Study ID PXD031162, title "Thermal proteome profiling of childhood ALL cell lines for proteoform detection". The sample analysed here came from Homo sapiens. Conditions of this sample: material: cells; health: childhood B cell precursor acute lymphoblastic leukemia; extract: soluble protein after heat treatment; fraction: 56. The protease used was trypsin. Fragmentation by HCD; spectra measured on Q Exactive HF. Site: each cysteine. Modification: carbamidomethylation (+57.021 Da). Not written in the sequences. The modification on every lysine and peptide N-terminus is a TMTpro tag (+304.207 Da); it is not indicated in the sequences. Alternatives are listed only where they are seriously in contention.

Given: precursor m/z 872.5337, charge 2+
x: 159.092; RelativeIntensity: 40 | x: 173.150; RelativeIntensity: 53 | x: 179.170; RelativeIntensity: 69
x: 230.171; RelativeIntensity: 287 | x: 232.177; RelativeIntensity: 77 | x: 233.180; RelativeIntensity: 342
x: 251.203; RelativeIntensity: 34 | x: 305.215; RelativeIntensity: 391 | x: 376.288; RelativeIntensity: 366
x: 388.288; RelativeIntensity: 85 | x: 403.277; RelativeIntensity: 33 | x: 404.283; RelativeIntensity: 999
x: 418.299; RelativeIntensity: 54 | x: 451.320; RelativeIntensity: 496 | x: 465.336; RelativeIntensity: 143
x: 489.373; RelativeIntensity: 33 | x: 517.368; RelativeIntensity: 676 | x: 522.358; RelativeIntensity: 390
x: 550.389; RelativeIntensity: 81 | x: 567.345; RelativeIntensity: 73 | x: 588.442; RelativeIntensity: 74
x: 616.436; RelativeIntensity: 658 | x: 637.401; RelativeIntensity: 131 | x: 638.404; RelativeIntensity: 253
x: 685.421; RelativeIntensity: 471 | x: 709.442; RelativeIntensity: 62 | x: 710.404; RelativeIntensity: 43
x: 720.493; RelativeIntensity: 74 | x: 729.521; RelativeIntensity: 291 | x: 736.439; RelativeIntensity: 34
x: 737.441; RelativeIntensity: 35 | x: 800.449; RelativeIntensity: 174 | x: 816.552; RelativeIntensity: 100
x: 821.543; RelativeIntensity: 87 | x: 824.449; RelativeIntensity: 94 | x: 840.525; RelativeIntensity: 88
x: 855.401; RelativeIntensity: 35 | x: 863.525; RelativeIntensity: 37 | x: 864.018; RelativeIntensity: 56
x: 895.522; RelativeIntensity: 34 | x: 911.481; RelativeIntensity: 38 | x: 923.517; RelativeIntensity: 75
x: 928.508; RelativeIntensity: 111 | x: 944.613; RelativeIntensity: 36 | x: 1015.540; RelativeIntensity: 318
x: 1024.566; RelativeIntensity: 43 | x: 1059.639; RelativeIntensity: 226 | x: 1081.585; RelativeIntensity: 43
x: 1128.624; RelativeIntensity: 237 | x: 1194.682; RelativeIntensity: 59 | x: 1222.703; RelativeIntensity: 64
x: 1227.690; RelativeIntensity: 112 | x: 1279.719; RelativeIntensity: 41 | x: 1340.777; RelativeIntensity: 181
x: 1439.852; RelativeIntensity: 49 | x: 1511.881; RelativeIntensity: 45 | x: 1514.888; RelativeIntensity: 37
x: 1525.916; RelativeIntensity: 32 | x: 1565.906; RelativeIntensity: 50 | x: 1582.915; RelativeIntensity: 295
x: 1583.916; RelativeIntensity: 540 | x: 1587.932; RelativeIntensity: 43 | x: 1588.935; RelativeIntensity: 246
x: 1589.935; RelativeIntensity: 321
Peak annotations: y(1) (451.320), y(2) (550.389), y(4) (720.493), y(5) (821.543), y(9) (1340.777), b(1) (404.283), b(2) (567.345), b(3) (710.404), b(4) (824.449), b(5) (923.517), b(6) (1024.566), b(7) (1081.585), a(1) (376.288), a(5) (895.522), p-H2O++ (863.525), p-NH3++ (864.018), intact tag (305.215)
Call: VYE[Methyl]NVTGLVK
Probability: 90%
Modified residues: methylation on E3; Molecular formula: C68[13C]14H136N14[15N]4O22; Precursor mass error: +5.8 ppm; Share of listed intensity explained: 29%; Cleavages seen: 9 of 9; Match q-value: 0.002; Source protein: Focal adhesion kinase 1 (PTK2, Q05397); Precursor neutral mass: 1743.053 Da; Order not shown by the fragments: none